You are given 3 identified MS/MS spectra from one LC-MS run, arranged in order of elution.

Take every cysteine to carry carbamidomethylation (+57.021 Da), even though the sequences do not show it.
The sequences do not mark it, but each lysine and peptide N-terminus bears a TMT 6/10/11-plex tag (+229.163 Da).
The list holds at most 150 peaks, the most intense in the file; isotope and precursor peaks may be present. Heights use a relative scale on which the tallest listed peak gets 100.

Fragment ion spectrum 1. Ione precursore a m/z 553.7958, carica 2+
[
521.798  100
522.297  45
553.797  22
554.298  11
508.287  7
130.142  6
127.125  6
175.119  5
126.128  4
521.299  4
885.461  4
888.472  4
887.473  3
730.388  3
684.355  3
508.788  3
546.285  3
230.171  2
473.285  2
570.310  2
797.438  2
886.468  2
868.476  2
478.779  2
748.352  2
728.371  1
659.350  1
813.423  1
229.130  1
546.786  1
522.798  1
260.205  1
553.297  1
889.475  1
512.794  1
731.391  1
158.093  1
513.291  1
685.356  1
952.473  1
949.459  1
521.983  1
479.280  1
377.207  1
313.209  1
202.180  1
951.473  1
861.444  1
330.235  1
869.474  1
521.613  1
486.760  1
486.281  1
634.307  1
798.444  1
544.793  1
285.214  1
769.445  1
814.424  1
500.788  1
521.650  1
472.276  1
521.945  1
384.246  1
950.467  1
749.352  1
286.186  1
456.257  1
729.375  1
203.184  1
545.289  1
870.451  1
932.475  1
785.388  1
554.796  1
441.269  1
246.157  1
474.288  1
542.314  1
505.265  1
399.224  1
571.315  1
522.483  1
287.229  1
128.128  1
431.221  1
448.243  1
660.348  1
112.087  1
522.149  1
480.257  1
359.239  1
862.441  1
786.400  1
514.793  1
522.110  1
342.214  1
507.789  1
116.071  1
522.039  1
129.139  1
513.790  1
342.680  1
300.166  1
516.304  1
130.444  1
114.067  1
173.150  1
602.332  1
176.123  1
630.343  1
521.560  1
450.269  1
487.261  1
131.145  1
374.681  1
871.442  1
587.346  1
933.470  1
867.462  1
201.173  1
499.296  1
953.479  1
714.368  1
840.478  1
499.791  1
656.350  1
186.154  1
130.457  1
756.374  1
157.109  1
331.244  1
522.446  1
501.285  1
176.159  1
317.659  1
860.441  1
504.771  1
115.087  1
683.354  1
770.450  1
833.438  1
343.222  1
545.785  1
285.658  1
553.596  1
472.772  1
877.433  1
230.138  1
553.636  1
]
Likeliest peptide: M[Oxidation]AGENLAR
Conf.: strong
Precursor error: +1.6 ppm
Share of listed intensity explained: 63%
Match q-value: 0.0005
Taxon: Chlamydomonas reinhardtii
Measured neutral mass: 1105.577 Da
Marked peaks:
- 112.09: imm R-NH3
- 126.13: reporter
- 127.13: reporter
- 128.13: reporter
- 129.14: reporter
- 130.14: reporter
- 131.15: reporter
- 157.11: y1-H2O+
- 158.09: y1-NH3+
- 175.12: y1+
- 176.12: y1+ isotope
- 229.13: y2-NH3+
- 230.17: intact tag
- 246.16: y2+
- 342.21: y3-NH3+
- 359.24: y3+
- 377.21: b1+
- 384.25: b2-CH4SO+
- 441.27: b3-CH4SO+
- 448.24: b2+
- 456.26: y4-NH3+
- 473.29: y4+
- 474.29: y4+ isotope
- 505.27: b3+
- 521.80: prec-CH4SO++
- 544.79: prec-H2O++
- 553.80: prec++
- 554.30: prec++ isotope
- 554.80: prec++ 2nd isotope
- 570.31: b4-CH4SO+
- 571.32: b4-CH4SO+ isotope
- 602.33: y5+
- 634.31: b4+
- 659.35: y6+
- 660.35: y6+ isotope
- 684.36: b5-CH4SO+
- 685.36: b5-CH4SO+ isotope
- 730.39: y7+
- 731.39: y7+ isotope
- 748.35: b5+
- 749.35: b5+ isotope
- 797.44: b6-CH4SO+
- 798.44: b6-CH4SO+ isotope
- 833.44: a6+
- 861.44: b6+
- 862.44: b6+ isotope
- 868.48: b7-CH4SO+
- 869.47: b7-CH4SO+ isotope
- 932.48: b7+

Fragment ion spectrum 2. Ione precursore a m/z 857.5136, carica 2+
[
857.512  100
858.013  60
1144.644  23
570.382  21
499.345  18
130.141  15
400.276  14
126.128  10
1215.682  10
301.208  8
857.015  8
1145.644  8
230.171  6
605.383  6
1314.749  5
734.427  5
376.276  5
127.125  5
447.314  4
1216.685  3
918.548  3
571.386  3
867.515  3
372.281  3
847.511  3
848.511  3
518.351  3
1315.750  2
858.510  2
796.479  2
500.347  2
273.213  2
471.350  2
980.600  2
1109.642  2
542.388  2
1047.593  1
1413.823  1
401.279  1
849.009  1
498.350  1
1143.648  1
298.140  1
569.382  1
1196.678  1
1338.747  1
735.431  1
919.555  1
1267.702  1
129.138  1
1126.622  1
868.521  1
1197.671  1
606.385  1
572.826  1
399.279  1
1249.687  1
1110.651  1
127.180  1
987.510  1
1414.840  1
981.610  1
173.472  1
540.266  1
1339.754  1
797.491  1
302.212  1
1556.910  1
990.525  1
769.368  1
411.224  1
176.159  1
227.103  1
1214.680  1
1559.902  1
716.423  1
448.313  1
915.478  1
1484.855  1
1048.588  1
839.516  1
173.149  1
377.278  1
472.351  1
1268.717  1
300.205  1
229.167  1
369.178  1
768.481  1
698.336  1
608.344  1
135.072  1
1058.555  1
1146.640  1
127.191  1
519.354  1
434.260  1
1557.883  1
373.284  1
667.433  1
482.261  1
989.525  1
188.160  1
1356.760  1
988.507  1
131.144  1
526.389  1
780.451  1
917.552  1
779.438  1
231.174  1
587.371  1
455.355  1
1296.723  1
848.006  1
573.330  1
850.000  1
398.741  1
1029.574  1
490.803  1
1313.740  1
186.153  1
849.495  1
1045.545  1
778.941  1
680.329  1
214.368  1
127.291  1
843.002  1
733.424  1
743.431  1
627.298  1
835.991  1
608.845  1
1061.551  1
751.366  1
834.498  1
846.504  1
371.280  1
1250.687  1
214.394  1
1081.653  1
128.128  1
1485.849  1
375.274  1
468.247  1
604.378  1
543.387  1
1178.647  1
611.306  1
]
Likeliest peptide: AVVAPEAIESAAK
Conf.: very strong
Precursor error: +2.8 ppm
Share of listed intensity explained: 92%
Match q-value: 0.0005
Taxon: Chlamydomonas reinhardtii
Measured neutral mass: 1713.013 Da
Marked peaks:
- 126.13: reporter
- 127.13: reporter
- 128.13: reporter
- 129.14: reporter
- 130.14: reporter
- 131.14: reporter
- 227.10: internal-PE
- 230.17: intact tag
- 231.17: intact tag isotope
- 273.21: a1+
- 298.14: internal-APE
- 301.21: b1+
- 302.21: b1+ isotope
- 369.18: internal-APEA
- 372.28: a2+
- 373.28: a2+ isotope
- 376.28: y1+
- 377.28: y1+ isotope
- 400.28: b2+
- 401.28: b2+ isotope
- 411.22: internal-PEAI
- 447.31: y2+
- 448.31: y2+ isotope
- 471.35: a3+
- 472.35: a3+ isotope
- 499.35: b3+
- 500.35: b3+ isotope
- 518.35: y3+
- 519.35: y3+ isotope
- 540.27: internal-PEAIE
- 542.39: a4+
- 543.39: a4+ isotope
- 570.38: b4+
- 571.39: b4+ isotope
- 572.83: y9++
- 573.33: y9++ isotope
- 587.37: y4-H2O+
- 605.38: y4+
- 606.39: y4+ isotope
- 608.34: y10++
- 608.85: y10++ isotope
- 627.30: internal-PEAIES
- 667.43: b5+
- 734.43: y5+
- 735.43: y5+ isotope
- 768.48: a6+
- 796.48: b6+
- 839.52: a7+
- 847.51: y6+
- 848.51: y6+ isotope
- 857.51: prec++
- 858.01: prec++ isotope
- 858.51: prec++ 2nd isotope
- 867.52: b7+
- 868.52: b7+ isotope
- 918.55: y7+
- 919.56: y7+ isotope
- 980.60: b8+
- 981.61: b8+ isotope
- 1029.57: y8-H2O+
- 1047.59: y8+
- 1048.59: y8+ isotope
- 1081.65: a9+
- 1109.64: b9+
- 1110.65: b9+ isotope
- 1144.64: y9+
- 1145.64: y9+ isotope
- 1146.64: y9+ 2nd isotope
- 1196.68: b10+
- 1197.67: b10+ isotope
- 1215.68: y10+
- 1216.69: y10+ isotope
- 1267.70: b11+
- 1314.75: y11+
- 1315.75: y11+ isotope
- 1338.75: b12+
- 1339.75: b12+ isotope
- 1413.82: y12+

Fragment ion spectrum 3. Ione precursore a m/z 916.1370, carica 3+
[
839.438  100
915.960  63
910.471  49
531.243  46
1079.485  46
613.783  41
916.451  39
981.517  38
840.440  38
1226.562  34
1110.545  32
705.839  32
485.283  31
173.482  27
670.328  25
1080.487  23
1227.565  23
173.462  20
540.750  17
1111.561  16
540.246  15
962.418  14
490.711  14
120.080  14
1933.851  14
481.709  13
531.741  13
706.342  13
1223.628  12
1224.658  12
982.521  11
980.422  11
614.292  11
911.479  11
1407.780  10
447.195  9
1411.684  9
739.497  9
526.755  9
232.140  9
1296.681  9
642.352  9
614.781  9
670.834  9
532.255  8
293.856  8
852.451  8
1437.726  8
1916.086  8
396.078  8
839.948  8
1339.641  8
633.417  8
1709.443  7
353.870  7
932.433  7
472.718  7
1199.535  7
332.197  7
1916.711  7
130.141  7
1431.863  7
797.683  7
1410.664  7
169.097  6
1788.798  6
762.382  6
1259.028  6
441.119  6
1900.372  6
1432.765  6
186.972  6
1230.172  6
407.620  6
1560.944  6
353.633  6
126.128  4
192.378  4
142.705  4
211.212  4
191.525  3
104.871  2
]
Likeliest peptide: ASGM[Oxidation]GEDSVFIALLEAAPQEPGVGR
Conf.: very strong
Precursor error: +1.7 ppm
Share of listed intensity explained: 44%
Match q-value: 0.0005
Measured neutral mass: 2745.389 Da
Marked peaks:
- 120.08: imm F
- 126.13: reporter
- 130.14: reporter
- 169.10: internal-AP
- 232.14: y2+
- 332.20: internal-FIA
- 485.28: y5+
- 839.44: y8+
- 840.44: y8+ isotope
- 910.47: y9+
- 911.48: y9+ isotope
- 962.42: b8-H2O+
- 980.42: b8+
- 981.52: y10+
- 982.52: y10+ isotope
- 1079.49: b9+
- 1080.49: b9+ isotope
- 1110.55: y11+
- 1223.63: y12+
- 1226.56: b10+
- 1227.57: b10+ isotope
- 1339.64: b11+
- 1407.78: y14+
- 1410.66: b12+

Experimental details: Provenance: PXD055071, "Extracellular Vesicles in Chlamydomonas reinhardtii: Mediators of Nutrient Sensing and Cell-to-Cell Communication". The material is from Chlamydomonas reinhardtii. Proteins were proteolysed with trypsin. MS/MS on Orbitrap Fusion, fragmentation by HCD.